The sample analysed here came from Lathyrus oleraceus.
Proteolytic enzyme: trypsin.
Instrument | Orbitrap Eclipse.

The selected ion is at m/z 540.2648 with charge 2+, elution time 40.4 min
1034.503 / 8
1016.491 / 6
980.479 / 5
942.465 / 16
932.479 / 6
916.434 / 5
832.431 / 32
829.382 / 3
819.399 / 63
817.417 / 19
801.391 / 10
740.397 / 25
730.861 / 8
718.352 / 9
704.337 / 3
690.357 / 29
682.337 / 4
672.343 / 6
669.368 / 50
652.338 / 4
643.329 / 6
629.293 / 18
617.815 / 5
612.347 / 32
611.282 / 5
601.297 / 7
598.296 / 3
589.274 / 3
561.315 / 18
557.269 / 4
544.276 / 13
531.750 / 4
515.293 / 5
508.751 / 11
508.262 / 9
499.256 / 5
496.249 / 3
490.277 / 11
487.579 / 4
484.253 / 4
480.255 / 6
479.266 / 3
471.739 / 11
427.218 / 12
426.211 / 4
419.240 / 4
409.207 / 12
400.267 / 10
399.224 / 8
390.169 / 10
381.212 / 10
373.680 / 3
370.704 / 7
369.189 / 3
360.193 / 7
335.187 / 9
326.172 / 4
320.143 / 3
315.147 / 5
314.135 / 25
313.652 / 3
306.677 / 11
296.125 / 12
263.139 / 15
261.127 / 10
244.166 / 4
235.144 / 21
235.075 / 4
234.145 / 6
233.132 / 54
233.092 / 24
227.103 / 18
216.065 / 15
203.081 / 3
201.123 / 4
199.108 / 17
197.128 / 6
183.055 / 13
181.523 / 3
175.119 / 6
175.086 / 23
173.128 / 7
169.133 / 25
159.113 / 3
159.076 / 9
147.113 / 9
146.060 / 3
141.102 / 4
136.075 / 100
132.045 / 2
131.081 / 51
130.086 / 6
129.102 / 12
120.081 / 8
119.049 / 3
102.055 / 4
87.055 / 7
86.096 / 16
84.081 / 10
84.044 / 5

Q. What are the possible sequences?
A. M[+15.9949]IEEAARPF (0.99)

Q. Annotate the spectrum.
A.
819.399  y_7
233.132  a_2
690.357  y_6
561.315  y_5
86.096  L/I immonium
263.139  y_2
490.277  y_4
261.127  b_2
801.391  y_7-H2O
390.169  b_3
508.262  parent-CH4SO++
120.081  F immonium
197.128  b_2-CH4SO
932.479  y_8
672.343  y_6-H2O
84.044  E-H2O immonium
419.240  y_3
326.172  b_3-CH4SO
102.055  E immonium
531.750  parent-NH3++